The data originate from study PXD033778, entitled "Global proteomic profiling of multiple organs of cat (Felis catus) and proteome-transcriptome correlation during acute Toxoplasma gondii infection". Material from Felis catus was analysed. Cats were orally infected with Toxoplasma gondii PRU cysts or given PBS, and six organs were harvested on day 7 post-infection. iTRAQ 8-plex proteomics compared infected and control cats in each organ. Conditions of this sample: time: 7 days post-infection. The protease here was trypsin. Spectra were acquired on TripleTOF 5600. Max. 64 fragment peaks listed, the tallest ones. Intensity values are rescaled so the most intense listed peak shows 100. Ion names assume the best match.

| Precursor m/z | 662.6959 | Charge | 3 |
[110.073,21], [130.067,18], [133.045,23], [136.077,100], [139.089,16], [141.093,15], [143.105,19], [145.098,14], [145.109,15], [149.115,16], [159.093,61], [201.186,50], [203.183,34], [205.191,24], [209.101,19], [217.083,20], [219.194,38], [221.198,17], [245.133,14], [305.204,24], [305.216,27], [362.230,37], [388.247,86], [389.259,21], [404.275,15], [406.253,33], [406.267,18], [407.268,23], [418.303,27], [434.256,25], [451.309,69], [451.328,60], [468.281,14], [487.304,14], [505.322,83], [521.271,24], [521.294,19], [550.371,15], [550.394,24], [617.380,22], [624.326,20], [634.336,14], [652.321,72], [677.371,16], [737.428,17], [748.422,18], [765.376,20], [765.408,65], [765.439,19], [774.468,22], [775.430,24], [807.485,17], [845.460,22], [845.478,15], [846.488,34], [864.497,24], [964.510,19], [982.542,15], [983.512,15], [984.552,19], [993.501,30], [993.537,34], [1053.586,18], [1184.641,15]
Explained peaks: 451.33 -> y1, 550.39 -> y2, 807.49 -> y4, 434.26 -> b1, 521.29 -> b2, 652.32 -> b3, 765.41 -> b4, 864.50 -> b5, 993.54 -> b6, 846.49 -> b5-H2O, 406.27 -> a1, 624.33 -> a3, 159.09 -> immonium W, 305.22 -> whole tag
Top candidate: [+304.2054]-ESMLVEWEQVK[+304.2054]
Match probability: 99%
Error: -4.8 ppm
Matched intensity: 28%
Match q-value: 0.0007
Source protein: Nuclear pore complex protein Nup93 (NUP93, A0ABI7W4L6)
Precursor neutral mass: 1985.066 Da
Stretches of unproven order: E8-Q9